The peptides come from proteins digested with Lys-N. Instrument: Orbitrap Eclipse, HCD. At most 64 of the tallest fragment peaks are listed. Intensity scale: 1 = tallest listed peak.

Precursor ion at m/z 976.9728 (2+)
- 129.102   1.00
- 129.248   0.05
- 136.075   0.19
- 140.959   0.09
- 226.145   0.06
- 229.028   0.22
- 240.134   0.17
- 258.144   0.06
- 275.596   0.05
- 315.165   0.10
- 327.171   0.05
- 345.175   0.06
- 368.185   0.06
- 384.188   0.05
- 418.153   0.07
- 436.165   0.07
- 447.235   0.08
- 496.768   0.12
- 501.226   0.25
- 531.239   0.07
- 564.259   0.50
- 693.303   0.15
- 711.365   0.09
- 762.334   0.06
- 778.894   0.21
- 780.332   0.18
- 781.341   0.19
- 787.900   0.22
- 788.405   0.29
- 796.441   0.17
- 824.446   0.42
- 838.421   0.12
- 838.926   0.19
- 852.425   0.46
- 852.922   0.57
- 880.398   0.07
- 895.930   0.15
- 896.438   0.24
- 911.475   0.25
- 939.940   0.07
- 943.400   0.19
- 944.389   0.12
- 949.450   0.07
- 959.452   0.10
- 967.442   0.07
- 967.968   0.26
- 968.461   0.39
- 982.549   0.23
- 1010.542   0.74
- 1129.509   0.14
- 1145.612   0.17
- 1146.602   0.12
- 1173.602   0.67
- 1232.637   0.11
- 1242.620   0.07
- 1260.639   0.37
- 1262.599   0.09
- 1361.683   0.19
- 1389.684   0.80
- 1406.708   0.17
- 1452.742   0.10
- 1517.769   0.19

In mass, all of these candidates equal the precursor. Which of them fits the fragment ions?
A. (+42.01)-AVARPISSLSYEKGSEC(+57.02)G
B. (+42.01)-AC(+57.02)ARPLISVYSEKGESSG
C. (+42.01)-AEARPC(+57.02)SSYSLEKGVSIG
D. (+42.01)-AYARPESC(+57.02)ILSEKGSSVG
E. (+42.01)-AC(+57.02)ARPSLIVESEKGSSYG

B
Looking at matched b and y ions, we get 0 for A, 19 for B, 0 for C, 1 for D and 5 for E.

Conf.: near certain
Explained peaks: 1389.684 = b12, 1010.542 = b9, 1173.602 = b10, 852.922 = b15++ M+1, 564.259 = y6, 852.425 = b15++, 824.446 = b7, 968.461 = p-NH3++, 1260.639 = b11, 788.405 = b14++ M+1, 967.968 = p-H2O++, 911.475 = b8, 501.226 = b4, 896.438 = b16++ M+1, 982.549 = a9, 787.900 = b14++, 778.894 = b14-H2O++, 1361.683 = a12, 943.400 = y9, 1517.769 = b13, 136.075 = Y immonium, 780.332 = y8, 240.134 = internal-EK-H2O, 1145.612 = a10, 693.303 = y7, 895.930 = b16++, 1129.509 = y11, 496.768 = b9-H2O++, 1232.637 = a11, 1452.742 = y14, 315.165 = internal-EKG, 711.365 = b6, 1242.620 = b11-H2O, 418.153 = y5-H2O, 436.165 = y5, 762.334 = y8-H2O, 345.175 = internal-SEK, 258.144 = internal-EK